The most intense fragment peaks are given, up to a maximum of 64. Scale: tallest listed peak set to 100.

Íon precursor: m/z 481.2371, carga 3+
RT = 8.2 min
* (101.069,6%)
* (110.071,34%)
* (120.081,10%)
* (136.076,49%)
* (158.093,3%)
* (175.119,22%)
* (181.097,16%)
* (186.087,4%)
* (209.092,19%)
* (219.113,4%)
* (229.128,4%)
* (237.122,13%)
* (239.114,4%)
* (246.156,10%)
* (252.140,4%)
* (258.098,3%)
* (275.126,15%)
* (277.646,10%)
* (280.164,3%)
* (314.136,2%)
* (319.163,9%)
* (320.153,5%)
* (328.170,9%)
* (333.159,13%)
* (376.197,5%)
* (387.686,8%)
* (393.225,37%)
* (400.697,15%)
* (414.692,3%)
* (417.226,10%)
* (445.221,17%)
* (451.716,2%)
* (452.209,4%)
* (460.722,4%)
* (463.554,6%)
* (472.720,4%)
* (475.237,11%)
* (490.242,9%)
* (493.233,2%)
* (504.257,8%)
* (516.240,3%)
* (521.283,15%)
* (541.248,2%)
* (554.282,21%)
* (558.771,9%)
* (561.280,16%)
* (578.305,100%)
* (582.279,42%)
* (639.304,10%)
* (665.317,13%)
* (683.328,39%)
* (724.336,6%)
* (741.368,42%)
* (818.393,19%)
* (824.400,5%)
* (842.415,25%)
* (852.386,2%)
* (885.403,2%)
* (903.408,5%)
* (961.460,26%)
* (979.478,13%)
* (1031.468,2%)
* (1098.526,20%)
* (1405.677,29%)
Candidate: EPVHHTYGQFAR [secure, 99%]
Mods: none
Theoretical neutral mass: 1440.6898 Da
Mass error: -0.3 ppm
Explained intensity: 72%
Backbone bonds with an ion: 9 of 11
Protein: Uncharacterized protein (SMACR_05055, A0A8S8ZWZ1)
Residues: 36-47
Taxon: Sordaria macrospora
Neutral mass: 1440.689 Da
Stretches of unproven order: E1-V3
Matched peaks: y1 175.119, y2 246.156, y3 393.225, y4 521.283, y5 578.305, y6 741.368, y7 842.415, y8 979.478, y8++ 490.242, y9++ 558.771, y1-NH3 158.093, y2-NH3 229.128, y3-NH3 376.197, y4-NH3 504.257, y5-NH3 561.280, y6-NH3 724.336, y7-H2O 824.400, y8-H2O 961.460, y9-H2O 1098.526, b2-H2O 209.092, b4-H2O 445.221, b5-H2O 582.279, b6-H2O 683.328, b8-H2O 903.408, b8-H2O++ 452.209, b9-H2O 1031.468, b9-H2O++ 516.240, parent-H2O+++ 475.237, GQ internal 186.087, FA internal 219.113, HT internal 239.114, HH internal 275.126, immonium H 110.071, immonium F 120.081, immonium Y 136.076

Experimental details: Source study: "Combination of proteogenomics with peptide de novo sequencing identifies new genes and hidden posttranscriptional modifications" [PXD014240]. The sample was sourced from Sordaria macrospora. Recorded for this sample: strain: R19027 (wild type); genotype: wild type; genome: PRJNA391581; material: mycelium; time: 7 days; medium: BMM liquid medium; method: trypsin digestion, pH 8. Protein digestion was performed with trypsin.